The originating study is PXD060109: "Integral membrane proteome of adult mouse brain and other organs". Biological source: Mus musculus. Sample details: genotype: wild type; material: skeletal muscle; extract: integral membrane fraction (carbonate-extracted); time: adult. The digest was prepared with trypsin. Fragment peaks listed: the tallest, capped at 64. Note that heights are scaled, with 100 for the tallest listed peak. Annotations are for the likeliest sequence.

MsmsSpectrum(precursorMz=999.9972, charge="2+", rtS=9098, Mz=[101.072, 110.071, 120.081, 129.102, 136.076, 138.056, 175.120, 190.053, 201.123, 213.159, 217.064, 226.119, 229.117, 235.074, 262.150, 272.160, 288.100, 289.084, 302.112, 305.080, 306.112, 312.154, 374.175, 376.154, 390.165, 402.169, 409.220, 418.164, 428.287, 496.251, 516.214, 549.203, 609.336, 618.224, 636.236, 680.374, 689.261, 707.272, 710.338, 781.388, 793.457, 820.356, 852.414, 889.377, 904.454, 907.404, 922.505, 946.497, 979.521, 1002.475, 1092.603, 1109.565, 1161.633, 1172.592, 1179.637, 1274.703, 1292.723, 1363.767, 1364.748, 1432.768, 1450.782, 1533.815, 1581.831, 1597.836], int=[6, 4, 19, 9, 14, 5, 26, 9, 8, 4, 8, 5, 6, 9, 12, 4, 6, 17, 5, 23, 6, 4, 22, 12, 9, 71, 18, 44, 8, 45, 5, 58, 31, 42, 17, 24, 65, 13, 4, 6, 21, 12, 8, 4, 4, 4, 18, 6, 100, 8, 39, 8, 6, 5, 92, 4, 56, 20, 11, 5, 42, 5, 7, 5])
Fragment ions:
y1	175.120
y2	262.150
y3	409.220
y4	496.251
y5	609.336
y6	680.374
y7	793.457
y8	922.505
y9	979.521
y10	1092.603
y11	1179.637
y12	1292.723
y13	1363.767
y14	1450.782
y15	1581.831
b1	190.053
b2	305.080
b3	418.164
b4	549.203
b5	636.236
b6	707.272
b7	820.356
y11-H2O	1161.633
y12-H2O	1274.703
y14-H2O	1432.768
b5-H2O	618.224
b6-H2O	689.261
b8-H2O	889.377
b9-H2O	1002.475
a3	390.165
int. LS	201.123
int. DL	229.117
int. SAL	272.160
imm F	120.081
Ranked matches:
* [+42.0106]-M[+15.9949]DLMSALSLGELALSFSR	90%
* [+42.0106]-MDLM[+15.9949]SALSLGELALSFSR	10%
Molecular formula: C86H143N21O29S2 | Theoretical neutral mass: 1997.9802 Da | Precursor error: -0.2 ppm | Explained intensity: 76% | Bond coverage: 17 of 17 | Protein: Trimeric intracellular cation channel type A (Tmem38a, Q3TMP8) | Protein's organism: Mus musculus | Observed mass: 1997.980 Da | Order not fixed by the main ion series: none